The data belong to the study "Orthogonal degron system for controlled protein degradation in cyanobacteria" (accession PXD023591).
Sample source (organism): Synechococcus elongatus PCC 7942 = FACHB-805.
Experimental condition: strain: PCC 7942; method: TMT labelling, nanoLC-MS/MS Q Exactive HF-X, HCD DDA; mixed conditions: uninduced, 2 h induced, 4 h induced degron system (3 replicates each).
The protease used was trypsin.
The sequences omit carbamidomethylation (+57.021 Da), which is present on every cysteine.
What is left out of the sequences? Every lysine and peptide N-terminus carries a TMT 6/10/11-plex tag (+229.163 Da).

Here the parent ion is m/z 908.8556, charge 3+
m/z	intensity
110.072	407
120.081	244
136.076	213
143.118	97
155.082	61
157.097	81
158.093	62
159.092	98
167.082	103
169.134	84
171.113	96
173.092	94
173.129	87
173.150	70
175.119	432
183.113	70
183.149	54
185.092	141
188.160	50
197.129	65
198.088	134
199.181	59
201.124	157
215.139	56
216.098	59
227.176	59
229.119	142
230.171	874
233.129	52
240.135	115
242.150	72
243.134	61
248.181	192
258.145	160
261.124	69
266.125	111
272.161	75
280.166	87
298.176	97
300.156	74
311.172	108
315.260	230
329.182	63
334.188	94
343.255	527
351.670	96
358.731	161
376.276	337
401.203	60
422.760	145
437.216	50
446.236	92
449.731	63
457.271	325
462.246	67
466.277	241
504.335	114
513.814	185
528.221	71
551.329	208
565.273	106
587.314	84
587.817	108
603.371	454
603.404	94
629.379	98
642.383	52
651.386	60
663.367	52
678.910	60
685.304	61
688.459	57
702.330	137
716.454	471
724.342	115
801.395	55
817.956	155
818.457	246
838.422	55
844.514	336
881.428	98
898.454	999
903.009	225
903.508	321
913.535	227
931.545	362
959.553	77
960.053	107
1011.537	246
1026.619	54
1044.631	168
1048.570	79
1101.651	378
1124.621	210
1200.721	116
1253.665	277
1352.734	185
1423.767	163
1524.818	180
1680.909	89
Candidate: IPYLQSLGVTAVELLPVHQFDR
Conf.: 0.90
Alternative assignments: none close
Molecular formula: C124[13C]4H203N30[15N]O34 | Calculated mass: 2723.5213 Da | Error: +8.7 ppm | Matched intensity: 71% | Cleavages seen: 19 of 21 | Source protein: Isoamylase, glycosyl hydrolase family 13 (Synpcc7942_0086, Q31S51) | Residues: 196-217 | Neutral mass: 2723.545 Da
Matched peaks:
m/z 110.072: imm(H)
m/z 120.081: imm(F)
m/z 136.076: imm(Y)
m/z 143.118: internal-LG-CO
m/z 155.082: internal-TA-H2O
m/z 157.097: internal-GV
m/z 158.093: y1-NH3
m/z 169.134: internal-PV-CO
m/z 171.113: internal-LG
m/z 173.092: internal-TA
m/z 173.129: internal-SL-CO
m/z 175.119: y1
m/z 183.113: internal-SL-H2O
m/z 197.129: internal-PV
m/z 198.088: internal-QS-H2O
m/z 199.181: internal-LL-CO
m/z 201.124: internal-SL
m/z 215.139: internal-EL-CO
m/z 216.098: internal-QS
m/z 227.176: internal-LL
m/z 229.119: internal-VE
m/z 230.171: intact tag
m/z 233.129: internal-PY-CO
m/z 240.135: internal-SLG-H2O
m/z 242.150: internal-LQ
m/z 243.134: internal-EL
m/z 258.145: internal-SLG
m/z 261.124: internal-PY
m/z 266.125: internal-HQ
m/z 272.161: internal-VTA
m/z 300.156: internal-AVE
m/z 311.172: internal-LQS-H2O
m/z 315.260: a1
m/z 329.182: internal-LQS
m/z 334.188: internal-PVH
m/z 343.255: b1
m/z 351.670: y5++
m/z 401.203: y6++
m/z 437.216: y3
m/z 449.731: y7++
m/z 462.246: internal-PVHQ
m/z 528.221: internal-HQFD
m/z 565.273: y4
m/z 603.371: b3
m/z 685.304: y5-NH3
m/z 688.459: a4
m/z 702.330: y5
m/z 716.454: b4
m/z 724.342: internal-PVHQFD
m/z 801.395: y6
m/z 844.514: b5
m/z 881.428: y7-NH3
m/z 898.454: y7
m/z 913.535: b6-H2O
m/z 931.545: b6
m/z 1011.537: y8
m/z 1026.619: b7-H2O
m/z 1044.631: b7
m/z 1101.651: b8
m/z 1124.621: y9
m/z 1200.721: b9
m/z 1253.665: y10
m/z 1352.734: y11
m/z 1423.767: y12
m/z 1524.818: y13
m/z 1680.909: y15